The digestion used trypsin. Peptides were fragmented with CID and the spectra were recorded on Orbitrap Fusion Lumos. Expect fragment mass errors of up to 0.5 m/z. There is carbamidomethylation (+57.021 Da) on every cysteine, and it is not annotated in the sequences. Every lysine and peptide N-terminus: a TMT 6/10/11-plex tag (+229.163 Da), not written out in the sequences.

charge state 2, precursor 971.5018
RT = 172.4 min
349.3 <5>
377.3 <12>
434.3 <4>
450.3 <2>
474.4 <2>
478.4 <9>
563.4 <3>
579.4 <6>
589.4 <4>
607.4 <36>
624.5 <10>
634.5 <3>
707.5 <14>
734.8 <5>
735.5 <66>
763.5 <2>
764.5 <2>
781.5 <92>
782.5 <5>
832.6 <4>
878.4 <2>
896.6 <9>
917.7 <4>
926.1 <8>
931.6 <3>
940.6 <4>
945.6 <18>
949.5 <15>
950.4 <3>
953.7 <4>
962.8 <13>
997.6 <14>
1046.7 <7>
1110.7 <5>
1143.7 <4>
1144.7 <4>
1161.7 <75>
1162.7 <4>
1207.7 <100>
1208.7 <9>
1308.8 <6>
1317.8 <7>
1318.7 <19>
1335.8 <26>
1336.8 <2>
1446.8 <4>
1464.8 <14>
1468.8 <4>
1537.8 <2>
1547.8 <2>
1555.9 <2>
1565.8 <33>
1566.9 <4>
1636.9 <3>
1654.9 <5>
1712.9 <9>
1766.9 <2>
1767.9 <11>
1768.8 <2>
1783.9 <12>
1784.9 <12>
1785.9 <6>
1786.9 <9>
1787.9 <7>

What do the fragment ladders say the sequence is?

The precursor appears at m/z 971.5018 with charge 2+; its neutral mass is 1940.989 Da.

y series, read from the C-terminus, beginning at water plus a proton (19.018):
y 474.4: +455.4 = residues left unassigned
y 634.5: +160.1 = C(+57.02)
y 781.5: +147.0 = F
y 896.6: +115.1 = D
y 997.6: +101.0 = T
y 1110.7: +113.1 = L/I
y 1207.7: +97.0 = P
y 1335.8: +128.1 = Q
y 1464.8: +129.0 = E
y 1565.8: +101.0 = T
Taking the last y ion from MH+ leaves 376.2 = F with the terminal +229.16

The b ions, taken from the N-terminus, build up from a proton (1.007):
b1 377.3: +376.3 = F with the terminal +229.16
b2 478.4: +101.1 = T
b3 607.4: +129.0 = E
b4 735.5: +128.1 = Q
b5 832.6: +97.1 = P
b6 945.6: +113.0 = L/I
b7 1046.7: +101.1 = T
b8 1161.7: +115.0 = D
b9 1308.8: +147.1 = F
b10 1468.8: +160.0 = C(+57.02)
b11 1555.9: +87.1 = S
b12 1654.9: +99.0 = V
b13 1767.9: +113.0 = L/I
From: last b ion; to: whole peptide (MH+ - H2O); difference: 156.1 = R

So the match is FTEQPITDFCSVIR, and its mass works out to 1940.987 Da. Caveat: nothing in these steps tells L from I.

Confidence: 0.99
Identified fragments: y4 = 474.4; y5 = 634.5; y6 = 781.5; y7 = 896.6; y8 = 997.6; y9 = 1110.7; y10 = 1207.7; y11 = 1335.8; y12 = 1464.8; y13 = 1565.8; b1 = 377.3; b2 = 478.4; b3 = 607.4; b4 = 735.5; b5 = 832.6; b6 = 945.6; b7 = 1046.7; b8 = 1161.7; b9 = 1308.8; b10 = 1468.8; b11 = 1555.9; b12 = 1654.9; b13 = 1767.9; y6-H2O = 763.5; y11-H2O = 1317.8; y11-NH3 = 1318.7; y12-H2O = 1446.8; y13-H2O = 1547.8; b3-H2O = 589.4; b8-H2O = 1143.7; b11-H2O = 1537.8; b12-H2O = 1636.9; a1 = 349.3; a2 = 450.3; a3 = 579.4; a4 = 707.5; a6 = 917.7; parent-H2O++ = 962.8; y6 isotope = 782.5; b8 isotope = 1162.7; y10 isotope = 1208.7; y11 isotope = 1336.8; y13 isotope = 1566.9; b13 isotope = 1768.8